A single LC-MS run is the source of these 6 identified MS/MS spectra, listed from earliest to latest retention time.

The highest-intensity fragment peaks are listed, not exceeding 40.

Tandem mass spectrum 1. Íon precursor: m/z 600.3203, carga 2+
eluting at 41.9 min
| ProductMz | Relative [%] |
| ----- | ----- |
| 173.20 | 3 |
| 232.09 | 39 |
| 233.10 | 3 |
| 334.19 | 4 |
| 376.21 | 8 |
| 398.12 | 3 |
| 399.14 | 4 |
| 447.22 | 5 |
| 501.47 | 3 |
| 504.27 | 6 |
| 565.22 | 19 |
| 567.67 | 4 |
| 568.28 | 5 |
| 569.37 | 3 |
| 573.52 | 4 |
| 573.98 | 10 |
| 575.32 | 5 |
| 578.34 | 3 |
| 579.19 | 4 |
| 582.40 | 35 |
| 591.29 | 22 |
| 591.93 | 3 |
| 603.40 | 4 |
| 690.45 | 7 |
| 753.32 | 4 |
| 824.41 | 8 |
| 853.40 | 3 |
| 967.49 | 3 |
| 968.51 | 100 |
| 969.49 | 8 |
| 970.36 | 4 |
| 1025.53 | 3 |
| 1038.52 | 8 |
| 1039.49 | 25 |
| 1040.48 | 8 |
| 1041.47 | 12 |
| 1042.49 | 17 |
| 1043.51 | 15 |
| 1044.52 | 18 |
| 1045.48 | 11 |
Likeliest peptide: (+304.21)-AAGVSYDGR 99%
Modified residues: a TMTpro tag on the N-terminus | Chemical formula: C45[13C]7H83N13[15N]2O17 | Bond coverage: 8 of 8 | Protein: Lipoprotein LpqB (lpqB, A0A291Q9P2) | Protein positions: 398-406 | Species: Streptomyces formicae | Precursor neutral mass: 1198.626 Da
Peak identities: b7+ = 968.51, y2+ = 232.09, precursor-H2O++ = 591.29, b1+ = 376.21, b7+ isotope = 969.49, y8+ = 824.41, b5+ = 690.45, b3+ = 504.27, b2+ = 447.22, a4+ = 575.32, y7+ = 753.32, b4+ = 603.40, y5-H2O+ = 579.19, b8+ = 1025.53, b6+ = 853.40

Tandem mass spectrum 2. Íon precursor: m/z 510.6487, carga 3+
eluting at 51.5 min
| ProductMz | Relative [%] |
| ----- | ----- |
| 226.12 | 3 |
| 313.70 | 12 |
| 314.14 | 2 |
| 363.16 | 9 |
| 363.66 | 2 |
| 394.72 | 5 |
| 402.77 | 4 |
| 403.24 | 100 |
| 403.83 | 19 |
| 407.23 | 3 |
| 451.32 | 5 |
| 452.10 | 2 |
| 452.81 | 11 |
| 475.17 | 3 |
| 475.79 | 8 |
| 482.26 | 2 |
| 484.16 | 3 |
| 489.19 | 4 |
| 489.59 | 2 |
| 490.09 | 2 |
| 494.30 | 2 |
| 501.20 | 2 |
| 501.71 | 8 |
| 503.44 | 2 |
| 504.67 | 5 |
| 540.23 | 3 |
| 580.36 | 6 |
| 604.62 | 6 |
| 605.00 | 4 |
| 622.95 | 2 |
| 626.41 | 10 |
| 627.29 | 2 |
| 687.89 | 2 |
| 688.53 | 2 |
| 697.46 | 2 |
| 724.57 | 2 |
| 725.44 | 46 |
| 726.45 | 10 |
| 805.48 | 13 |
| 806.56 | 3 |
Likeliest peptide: (+304.21)-LAHVPQEK(+304.21) 99%
Modified residues: a TMTpro tag on the N-terminus and a TMTpro tag on K8 | Chemical formula: C57[13C]14H118N14[15N]4O18 | Bond coverage: 4 of 7 | Protein: Transcriptional Regulator BldD (KY5_1272, A0A291Q3F1) | Protein positions: 100-107 | Species: Streptomyces formicae | Precursor neutral mass: 1528.924 Da
Peak identities: y4++ = 403.24, b4+ = 725.44, y4+ = 805.48, b3++ = 313.70, y5++ = 452.81, b3+ = 626.41, b4+ isotope = 726.45, b4++ = 363.16, b6++ = 475.79, y2+ = 580.36, y1+ = 451.32, b7++ = 540.23, y4+ isotope = 806.56, y1++ = 226.12, b3+ isotope = 627.29

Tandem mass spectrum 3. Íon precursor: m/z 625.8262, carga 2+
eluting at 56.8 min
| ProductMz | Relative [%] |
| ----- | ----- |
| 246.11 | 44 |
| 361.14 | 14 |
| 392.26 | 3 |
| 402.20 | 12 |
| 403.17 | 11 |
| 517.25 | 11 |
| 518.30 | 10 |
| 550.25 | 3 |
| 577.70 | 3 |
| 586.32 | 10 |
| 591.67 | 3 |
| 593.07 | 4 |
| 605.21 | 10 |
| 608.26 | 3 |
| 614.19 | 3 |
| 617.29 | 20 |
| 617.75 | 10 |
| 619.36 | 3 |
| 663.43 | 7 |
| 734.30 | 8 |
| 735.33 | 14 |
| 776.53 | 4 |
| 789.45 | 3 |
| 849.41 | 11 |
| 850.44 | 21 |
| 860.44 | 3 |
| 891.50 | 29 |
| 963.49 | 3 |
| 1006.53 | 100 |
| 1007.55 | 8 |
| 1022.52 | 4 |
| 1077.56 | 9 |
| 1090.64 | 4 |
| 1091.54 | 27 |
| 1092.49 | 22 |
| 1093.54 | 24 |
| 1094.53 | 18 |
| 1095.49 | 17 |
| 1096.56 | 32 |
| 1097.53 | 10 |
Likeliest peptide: (+304.21)-WQDDLNR 90%
Modified residues: a TMTpro tag on the N-terminus | Chemical formula: C48[13C]7H84N14[15N]2O17 | Bond coverage: 3 of 6 | Protein: Peptidoglycan binding domain 1 (KY5_7458, A0A291QLT2) | Protein positions: 288-294 | Species: Streptomyces formicae | Precursor neutral mass: 1249.638 Da
Peak identities: y3+ = 402.20, y4+ = 517.25, b4+ = 849.41, precursor-NH3++ = 617.75, b3+ = 734.30, b2+ = 619.36, y5-H2O+ = 614.19

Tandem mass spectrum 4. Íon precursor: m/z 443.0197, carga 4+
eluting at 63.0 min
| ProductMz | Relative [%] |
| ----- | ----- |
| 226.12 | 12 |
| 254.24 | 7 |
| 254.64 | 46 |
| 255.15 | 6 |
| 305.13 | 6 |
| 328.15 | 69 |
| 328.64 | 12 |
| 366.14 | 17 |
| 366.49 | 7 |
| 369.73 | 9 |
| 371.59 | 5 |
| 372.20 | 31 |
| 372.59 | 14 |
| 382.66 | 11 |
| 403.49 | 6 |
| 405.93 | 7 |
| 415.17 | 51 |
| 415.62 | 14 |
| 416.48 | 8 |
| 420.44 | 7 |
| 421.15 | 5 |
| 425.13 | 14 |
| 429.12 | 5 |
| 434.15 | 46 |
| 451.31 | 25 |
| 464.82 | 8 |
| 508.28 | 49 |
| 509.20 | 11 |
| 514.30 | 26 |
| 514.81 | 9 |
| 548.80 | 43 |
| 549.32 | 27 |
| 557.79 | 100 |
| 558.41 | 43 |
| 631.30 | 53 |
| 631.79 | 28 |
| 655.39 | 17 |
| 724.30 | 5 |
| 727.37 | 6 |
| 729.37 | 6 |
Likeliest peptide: (+304.21)-LRPEQVSFGK(+304.21) 99%
Modified residues: a TMTpro tag on the N-terminus and a TMTpro tag on K10 | Chemical formula: C68[13C]14H135N17[15N]4O21 | Bond coverage: 5 of 9 | Precursor neutral mass: 1768.050 Da
Peak identities: b7++ = 557.79, y3++ = 328.15, b8++ = 631.30, y2+ = 508.28, y2++ = 254.64, b7-H2O++ = 548.80, b6++ = 514.30, y1+ = 451.31, y3+ = 655.39, y1++ = 226.12, y2+ isotope = 509.20, b5++ = 464.82, y5++ = 421.15

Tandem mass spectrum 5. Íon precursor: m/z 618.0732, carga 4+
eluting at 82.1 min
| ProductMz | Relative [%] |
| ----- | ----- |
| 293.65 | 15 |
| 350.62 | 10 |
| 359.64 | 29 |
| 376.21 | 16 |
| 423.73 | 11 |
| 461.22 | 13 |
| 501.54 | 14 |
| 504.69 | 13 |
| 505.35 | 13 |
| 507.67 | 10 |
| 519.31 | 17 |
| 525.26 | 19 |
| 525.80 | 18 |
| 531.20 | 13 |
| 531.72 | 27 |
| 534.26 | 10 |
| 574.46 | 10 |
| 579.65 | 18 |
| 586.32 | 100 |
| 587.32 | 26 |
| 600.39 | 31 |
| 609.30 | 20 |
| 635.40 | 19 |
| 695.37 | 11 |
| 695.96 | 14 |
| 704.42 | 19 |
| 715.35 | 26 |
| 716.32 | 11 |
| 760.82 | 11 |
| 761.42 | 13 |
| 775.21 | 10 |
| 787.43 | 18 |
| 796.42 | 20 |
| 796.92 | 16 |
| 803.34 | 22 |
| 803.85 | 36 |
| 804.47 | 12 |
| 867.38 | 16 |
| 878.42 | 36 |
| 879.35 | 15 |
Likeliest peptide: (+304.21)-ASATTQGSGWGVLAYEPLSNR 99%
Modified residues: a TMTpro tag on the N-terminus | Chemical formula: C102[13C]7H170N28[15N]2O35 | Bond coverage: 10 of 20 | Protein: Superoxide dismutase (KY5_2762, A0A291Q7L3) | Protein positions: 124-144 | Species: Streptomyces formicae | Precursor neutral mass: 2468.264 Da
Peak identities: y5+ = 586.32, y15++ = 803.85, y7+ = 878.42, y5+ isotope = 587.32, y6+ = 715.35, b14++ = 796.42, b12++ = 704.42, b4+ = 635.40, b14-H2O++ = 787.43, y16++ = 867.38, y3+ or b1+ = 376.21, y7+ isotope = 879.35, y5++ = 293.65, b13++ = 760.82, b12-H2O++ = 695.37, y6+ isotope = 716.32, b3+ = 534.26, y14++ = 775.21

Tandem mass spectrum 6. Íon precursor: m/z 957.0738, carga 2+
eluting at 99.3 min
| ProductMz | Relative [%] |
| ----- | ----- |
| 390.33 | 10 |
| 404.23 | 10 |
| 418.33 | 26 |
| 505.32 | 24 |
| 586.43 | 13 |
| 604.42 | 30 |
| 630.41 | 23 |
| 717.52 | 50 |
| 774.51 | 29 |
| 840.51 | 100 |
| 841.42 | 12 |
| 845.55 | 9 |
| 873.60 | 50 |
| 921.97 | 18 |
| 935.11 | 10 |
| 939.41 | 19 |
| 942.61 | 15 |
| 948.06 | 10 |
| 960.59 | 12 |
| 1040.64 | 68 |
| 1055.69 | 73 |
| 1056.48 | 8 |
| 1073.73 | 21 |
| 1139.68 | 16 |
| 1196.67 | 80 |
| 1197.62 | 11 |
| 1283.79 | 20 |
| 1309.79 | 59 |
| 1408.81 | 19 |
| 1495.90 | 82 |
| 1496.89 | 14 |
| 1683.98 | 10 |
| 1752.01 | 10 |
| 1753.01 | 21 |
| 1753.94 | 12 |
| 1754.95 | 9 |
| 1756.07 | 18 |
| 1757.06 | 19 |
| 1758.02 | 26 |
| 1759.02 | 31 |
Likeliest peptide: (+304.21)-ISVLGVSIPLPEGTAR 99%
Modified residues: a TMTpro tag on the N-terminus | Chemical formula: C80[13C]7H150N20[15N]2O25 | Bond coverage: 10 of 15 | Protein: Secreted protein (KY5_3790c, A0A291QB71) | Protein positions: 194-209 | Species: Streptomyces formicae | Precursor neutral mass: 1912.133 Da
Peak identities: y8+ = 840.51, y15+ = 1495.90, y12+ = 1196.67, b8-H2O+ = 1055.69, y10+ = 1040.64, y13+ = 1309.79, b6+ = 873.60, b4+ = 717.52, b3+ = 604.42, b5+ = 774.51, b1+ = 418.33, b2+ = 505.32, y6+ = 630.41, b8+ = 1073.73, b10+ = 1283.79, y14+ = 1408.81, y11+ = 1139.68, b7-H2O+ = 942.61, y15+ isotope = 1496.89, b3-H2O+ = 586.43, y8+ isotope = 841.42, b7+ = 960.59, y12+ isotope = 1197.62, a1+ = 390.33, precursor-H2O++ = 948.06, y4+ = 404.23, a6+ = 845.55

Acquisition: Sample species: Streptomyces formicae. The digesting enzyme was trypsin. Fragment spectra were generated by CID and measured on Orbitrap Eclipse. Expect fragment mass errors of up to 0.5 m/z.